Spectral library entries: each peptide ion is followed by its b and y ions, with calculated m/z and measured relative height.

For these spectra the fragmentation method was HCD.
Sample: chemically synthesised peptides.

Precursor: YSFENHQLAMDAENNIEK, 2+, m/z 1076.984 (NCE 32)
	147.11/38% (y_1+)
	251.10/18% (b_2+)
	276.16/65% (y_2+)
	389.24/37% (y_3+)
	398.17/8% (b_3+)
	503.28/34% (y_4+)
	527.21/10% (b_4+)
	545.75/6% (b_9++)
	611.27/3% (b_10++)
	617.33/52% (y_5+)
	641.26/12% (b_5+)
	668.78/26% (b_11++)
	704.30/9% (b_12++)
	746.37/22% (y_6+)
	756.86/23% (y_13++)
	768.82/10% (b_13++)
	778.32/79% (b_6+)
	813.88/13% (y_14++)
	817.41/66% (y_7+)
	825.85/13% (b_14++)
	878.40/16% (y_15++)
	882.87/18% (b_15++)
	906.37/100% (b_7+)
	932.43/41% (y_8+)
	939.41/10% (b_16++)
	951.94/15% (y_16++)
	995.45/12% (y_17++)
	1019.46/71% (b_8+)
	1063.47/49% (y_9+)
	1090.50/59% (b_9+)
	1134.51/79% (y_10+)
	1221.54/33% (b_10+)
	1247.59/69% (y_11+)
	1336.56/41% (b_11+)
	1375.65/31% (y_12+)
	1407.60/20% (b_12+)
	1512.71/18% (y_13+)
	1536.64/20% (b_13+)
	1626.75/7% (y_14+)
	1650.69/8% (b_14+)
	1764.73/11% (b_15+)
	1877.81/4% (b_16+)

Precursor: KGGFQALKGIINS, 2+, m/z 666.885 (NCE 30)
	186.12/12% (b_2+)
	220.09/88% (y_2+)
	333.18/41% (y_3+)
	390.21/24% (b_4+)
	444.26/35% (b_9++)
	500.80/82% (b_10++)
	518.27/29% (b_5+)
	557.34/76% (b_11++)
	589.31/35% (b_6+)
	614.36/76% (b_12++)
	631.38/35% (y_6+)
	702.39/100% (b_7+)
	744.46/12% (y_7+)
	815.50/24% (y_8+)
	830.49/53% (b_8+)
	887.51/24% (b_9+)
	943.56/12% (y_9+)
	1000.59/82% (b_10+)
	1113.68/41% (b_11+)
	1147.65/6% (y_11+)
	1204.67/24% (y_12+)

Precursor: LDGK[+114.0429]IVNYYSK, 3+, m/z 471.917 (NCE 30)
	147.11/16% (y_1+)
	199.11/2% (y_3++)
	229.12/25% (b_2+)
	234.14/43% (y_2+)
	264.64/4% (b_4++)
	280.64/3% (y_4++)
	286.14/3% (b_3+)
	321.18/3% (b_5++)
	370.72/1% (b_6++)
	387.20/2% (y_6++)
	397.21/50% (y_3+)
	528.28/35% (b_4+)
	560.27/43% (y_4+)
	564.81/10% (y_8++)
	593.32/9% (y_9++)
	634.32/1% (b_10++)
	641.36/35% (b_5+)
	650.83/7% (y_10++)
	674.31/100% (y_5+)
	740.43/6% (b_6+)
	773.38/54% (y_6+)
	854.47/2% (b_7+)
	886.47/37% (y_7+)

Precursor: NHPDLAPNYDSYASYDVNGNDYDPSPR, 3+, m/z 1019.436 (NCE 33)
	175.12/12% (y_1+)
	252.11/19% (b_2+)
	272.17/11% (y_2+)
	456.26/100% (y_4+)
	464.19/2% (b_4+)
	511.74/2% (b_9++)
	569.25/6% (b_10++)
	571.28/2% (y_5+)
	577.27/6% (b_5+)
	612.77/5% (b_11++)
	648.31/35% (b_6+)
	734.35/6% (y_6+)
	849.37/3% (y_7+)
	859.41/9% (b_8+)
	963.42/2% (y_8+)
	1020.44/9% (y_9+)
	1134.48/9% (y_10+)
	1224.53/8% (b_11+)
	1233.55/8% (y_11+)
	1348.58/7% (y_12+)
	1349.55/2% (b_24++)
	1458.63/2% (b_13+)
	1598.67/5% (y_14+)

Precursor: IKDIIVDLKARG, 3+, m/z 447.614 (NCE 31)
	216.14/8% (y_4++)
	242.19/20% (b_2+)
	272.68/74% (y_5++)
	303.18/43% (y_3+)
	330.20/14% (y_6++)
	357.21/25% (b_3+)
	379.73/21% (y_7++)
	431.27/50% (y_4+)
	436.27/58% (y_8++)
	470.30/18% (b_4+)
	492.81/16% (y_9++)
	544.36/31% (y_5+)
	550.33/100% (y_10++)
	614.37/69% (y_11++)
	659.38/77% (y_6+)
	758.45/81% (y_7+)
	797.48/13% (b_7+)
	871.54/45% (y_8+)
	1099.65/10% (y_10+)

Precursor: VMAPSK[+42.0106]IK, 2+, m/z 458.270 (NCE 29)
	147.11/15% (y_1+)
	231.12/62% (b_2+)
	260.20/8% (y_2+)
	302.15/7% (b_3+)
	307.70/37% (y_5++)
	343.22/3% (y_6++)
	430.30/6% (y_3+)
	517.33/14% (y_4+)
	614.39/86% (y_5+)
	685.42/100% (y_6+)
	816.46/26% (y_7+)

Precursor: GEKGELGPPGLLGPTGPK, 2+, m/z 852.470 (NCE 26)
	501.23/27% (b_5+)
	556.31/18% (y_6+)
	614.31/45% (b_6+)
	669.39/9% (y_7+)
	671.34/45% (b_7+)
	759.44/55% (y_16++)
	936.55/9% (y_10+)
	1033.60/91% (y_11+)
	1090.63/100% (y_12+)
	1148.63/9% (b_12+)
	1203.71/36% (y_13+)
	1389.77/27% (y_15+)

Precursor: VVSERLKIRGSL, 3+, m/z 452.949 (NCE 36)
	199.14/3% (b_2+)
	432.26/2% (y_4+)
	463.30/2% (b_8++)
	471.81/6% (y_8++)
	536.34/3% (y_9++)
	541.35/2% (b_9++)
	545.34/3% (y_5+)
	579.85/100% (y_10++)
	629.39/60% (y_11++)
	673.44/4% (y_6+)
	786.52/5% (y_7+)

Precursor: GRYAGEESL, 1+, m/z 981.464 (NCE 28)
	214.13/30% (b_2+)
	377.19/27% (b_3+)
	634.29/73% (b_6+)
	763.34/100% (b_7+)
	768.34/30% (y_7+)
	850.37/30% (b_8+)

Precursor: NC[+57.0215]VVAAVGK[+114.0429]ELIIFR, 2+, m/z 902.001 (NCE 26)
	175.12/26% (y_1+)
	275.08/31% (b_2+)
	322.19/18% (y_2+)
	374.15/48% (b_3+)
	435.27/49% (y_3+)
	473.22/35% (b_4+)
	544.25/27% (b_5+)
	548.36/17% (y_4+)
	615.29/41% (b_6+)
	714.36/34% (b_7+)
	771.38/39% (b_8+)
	844.98/23% (y_14++)
	1089.64/100% (y_8+)
	1188.71/52% (y_9+)
	1259.75/42% (y_10+)
	1330.78/73% (y_11+)
	1368.73/30% (b_12+)
	1429.85/40% (y_12+)

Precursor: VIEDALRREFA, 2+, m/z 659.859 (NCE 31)
	213.16/22% (b_2+)
	431.75/100% (y_7++)
	489.26/33% (y_8++)
	541.80/33% (b_9++)
	615.34/11% (b_10++)

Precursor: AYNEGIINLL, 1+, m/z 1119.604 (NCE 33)
	235.11/37% (b_2+)
	245.19/14% (y_2+)
	349.15/56% (b_3+)
	359.23/7% (y_3+)
	472.31/4% (y_4+)
	478.19/44% (b_4+)
	535.21/100% (b_5+)
	648.30/78% (b_6+)
	761.38/15% (b_7+)
	875.43/10% (b_8+)
	988.51/14% (b_9+)